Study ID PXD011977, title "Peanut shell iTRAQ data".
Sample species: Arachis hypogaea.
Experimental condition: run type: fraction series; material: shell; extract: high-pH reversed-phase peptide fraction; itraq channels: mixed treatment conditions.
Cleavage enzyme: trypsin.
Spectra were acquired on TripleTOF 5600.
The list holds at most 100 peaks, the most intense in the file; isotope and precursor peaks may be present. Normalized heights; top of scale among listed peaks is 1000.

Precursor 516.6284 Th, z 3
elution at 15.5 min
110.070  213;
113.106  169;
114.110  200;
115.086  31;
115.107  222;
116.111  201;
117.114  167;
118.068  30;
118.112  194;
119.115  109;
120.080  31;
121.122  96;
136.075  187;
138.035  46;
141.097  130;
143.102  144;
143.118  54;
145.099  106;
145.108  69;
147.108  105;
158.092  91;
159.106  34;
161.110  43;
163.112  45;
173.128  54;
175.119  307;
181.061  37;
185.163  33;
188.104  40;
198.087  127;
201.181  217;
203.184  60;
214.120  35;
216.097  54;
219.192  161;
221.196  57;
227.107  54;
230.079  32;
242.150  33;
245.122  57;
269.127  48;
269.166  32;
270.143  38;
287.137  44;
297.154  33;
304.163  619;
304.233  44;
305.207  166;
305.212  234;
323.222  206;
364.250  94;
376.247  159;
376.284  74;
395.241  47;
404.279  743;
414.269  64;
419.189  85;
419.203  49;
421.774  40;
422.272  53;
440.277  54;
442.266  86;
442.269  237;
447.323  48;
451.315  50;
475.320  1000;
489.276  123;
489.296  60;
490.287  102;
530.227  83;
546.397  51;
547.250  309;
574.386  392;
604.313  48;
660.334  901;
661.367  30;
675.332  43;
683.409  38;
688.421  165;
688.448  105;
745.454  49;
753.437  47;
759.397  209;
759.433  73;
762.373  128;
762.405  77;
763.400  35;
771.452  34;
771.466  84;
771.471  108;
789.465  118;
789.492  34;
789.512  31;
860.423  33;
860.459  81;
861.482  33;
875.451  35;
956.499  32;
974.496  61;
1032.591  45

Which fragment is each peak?
113.106 (tag reporter) | 114.110 (tag reporter) | 115.107 (tag reporter) | 116.111 (tag reporter) | 117.114 (tag reporter) | 118.112 (tag reporter) | 119.115 (tag reporter) | 121.122 (tag reporter) | 158.092 (y1-NH3) | 175.119 (y1) | 188.104 (int(NT-CO)) | 198.087 (int(NT-H2O)) | 214.120 (int(VN)) | 216.097 (int(NT)) | 242.150 (int(IQ)) | 287.137 (y2-NH3) | 304.163 (y2) | 305.212 (whole tag) | 376.284 (a1) | 404.279 (b1) | 419.189 (y3) | 442.266 (int(TVIQ)) | 447.323 (a2) | 475.320 (b2) | 530.227 (y4-NH3) | 546.397 (a3) | 547.250 (y4) | 574.386 (b3) | 660.334 (y5) | 688.421 (b4) | 759.397 (y6) | 771.466 (b5-H2O) | 789.465 (b5) | 860.459 (y7) | 956.499 (y8-H2O) | 974.496 (y8)

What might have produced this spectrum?
1. (+304.21)-VAVNTVIQDER | 99%

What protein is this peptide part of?
Coatomer subunit beta (Ahy_B09g094594, A0A444XBN7), residues 881 to 891 (other genes whose proteins hold it: 1).

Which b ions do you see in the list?
b1, b2, b3, b4 and b5.